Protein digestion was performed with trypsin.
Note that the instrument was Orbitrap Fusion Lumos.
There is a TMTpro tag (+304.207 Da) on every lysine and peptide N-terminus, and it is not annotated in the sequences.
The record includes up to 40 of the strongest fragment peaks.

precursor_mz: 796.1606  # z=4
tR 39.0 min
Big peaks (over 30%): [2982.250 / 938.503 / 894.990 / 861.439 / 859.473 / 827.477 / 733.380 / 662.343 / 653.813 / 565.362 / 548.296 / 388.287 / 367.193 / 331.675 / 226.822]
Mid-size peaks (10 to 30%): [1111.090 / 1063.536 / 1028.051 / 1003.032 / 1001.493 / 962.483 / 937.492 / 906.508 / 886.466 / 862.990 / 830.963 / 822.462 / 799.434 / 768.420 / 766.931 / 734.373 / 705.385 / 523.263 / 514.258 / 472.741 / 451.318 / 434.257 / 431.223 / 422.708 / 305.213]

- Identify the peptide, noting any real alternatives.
  ENNAQTTNESAGQKVDSSM[+15.9949]NK, 99%

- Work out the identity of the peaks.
  451.318 (y1); 565.362 (y2); 799.434 (y4); 886.466 (y5); 1001.493 (y6); 766.931 (y8^2); 830.963 (y9^2); 859.473 (y10^2); 894.990 (y11^2); 938.503 (y12^2); 1003.032 (y13^2); 434.257 (b1); 548.296 (b2); 662.343 (b3); 733.380 (b4); 861.439 (b5); 962.483 (b6); 1063.536 (b7); 937.492 (y6-CH4SO); 822.462 (y9-NH3^2); 827.477 (y10-CH4SO^2); 862.990 (y11-CH4SO^2); 906.508 (y12-CH4SO^2); 705.385 (a4); 305.213 (tag ion)

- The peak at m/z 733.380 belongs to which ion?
  Peak at m/z 733.380, assigned b4: the first 4 residues (ENNA), charge 1+.

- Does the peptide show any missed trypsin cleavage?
  1 missed: after K14.

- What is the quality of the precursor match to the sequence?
  The mass error is -0.2 ppm, as the calculated m/z is 796.1607.